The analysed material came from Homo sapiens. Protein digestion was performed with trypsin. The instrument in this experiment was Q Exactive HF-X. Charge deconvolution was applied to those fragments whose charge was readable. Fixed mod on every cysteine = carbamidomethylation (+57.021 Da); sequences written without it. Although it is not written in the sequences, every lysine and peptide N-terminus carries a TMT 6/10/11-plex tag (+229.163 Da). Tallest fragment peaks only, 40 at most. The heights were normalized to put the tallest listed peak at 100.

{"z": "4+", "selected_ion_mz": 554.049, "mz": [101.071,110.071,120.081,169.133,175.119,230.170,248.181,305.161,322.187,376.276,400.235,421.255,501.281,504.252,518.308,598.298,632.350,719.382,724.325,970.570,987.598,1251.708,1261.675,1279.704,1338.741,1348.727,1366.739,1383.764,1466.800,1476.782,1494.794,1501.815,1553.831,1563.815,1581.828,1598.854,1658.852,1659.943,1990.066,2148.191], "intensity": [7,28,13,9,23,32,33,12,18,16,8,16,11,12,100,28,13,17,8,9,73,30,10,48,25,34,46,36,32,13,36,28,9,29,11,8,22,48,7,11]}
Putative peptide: KREDYESQSNPVFR (firm)
Elemental formula: C91[13C]8H155N25[15N]2O30
Monoisotopic mass: 2212.1642 Da
Matched intensity: 68%
Bonds covered: 9 of 13
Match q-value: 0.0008
From protein: Chloride channel CLIC-like protein 1 (CLCC1, Q96S66)
Organism: Homo sapiens
Identified fragments:
| m/z | ion |
|---|---|
| 101.071 | imm(Q) |
| 120.081 | imm(F) |
| 175.119 | y1+ |
| 230.170 | whole tag |
| 305.161 | y2-NH3+ |
| 322.187 | y2+ |
| 421.255 | y3+ |
| 501.281 | y4-NH3+ |
| 518.308 | y4+ |
| 632.350 | y5+ |
| 719.382 | y6+ |
| 970.570 | b4-NH3+ |
| 987.598 | b4+ |
| 1251.708 | a6+ |
| 1279.704 | b6+ |
| 1338.741 | a7+ |
| 1348.727 | b7-H2O+ |
| 1366.739 | b7+ |
| 1466.800 | a8+ |
| 1476.782 | b8-H2O+ |
| 1494.794 | b8+ |
| 1553.831 | a9+ |
| 1563.815 | b9-H2O+ |
| 1581.828 | b9+ |